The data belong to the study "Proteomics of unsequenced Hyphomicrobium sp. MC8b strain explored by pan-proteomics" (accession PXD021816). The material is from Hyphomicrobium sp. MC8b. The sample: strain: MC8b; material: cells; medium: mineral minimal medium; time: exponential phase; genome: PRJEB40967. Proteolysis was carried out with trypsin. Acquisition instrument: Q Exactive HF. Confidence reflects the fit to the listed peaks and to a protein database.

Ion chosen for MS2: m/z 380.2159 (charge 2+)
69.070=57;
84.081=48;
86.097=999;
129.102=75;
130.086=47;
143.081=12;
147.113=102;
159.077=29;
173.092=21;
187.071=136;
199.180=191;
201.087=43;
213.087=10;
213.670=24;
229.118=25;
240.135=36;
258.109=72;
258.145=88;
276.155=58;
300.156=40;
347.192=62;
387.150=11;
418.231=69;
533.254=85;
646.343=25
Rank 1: IIDAAEK, probability 0.99
PTMs: none
Elemental formula: C33H58N8O12
Monoisotopic mass: 758.4174 Da
Precursor error: -0.2 ppm
Share of listed intensity explained: 95%
Order not shown by the fragments: none
Fragment assignments:
ion	m/z
imm L/I	86.097
a2	199.180
internal-DA	187.071
y1	147.113
y2-H2O	258.145
y5	533.254
y1-H2O	129.102
internal-DAA	258.109
y4	418.231
y3	347.192
y2	276.155
imm K-NH3	84.081
y1-NH3	130.086
internal-AE	201.087
internal-IDA	300.156
internal-DA-CO	159.077
internal-ID	229.118
y6	646.343
internal-AE-CO	173.092
internal-AA	143.081
internal-DAAE	387.150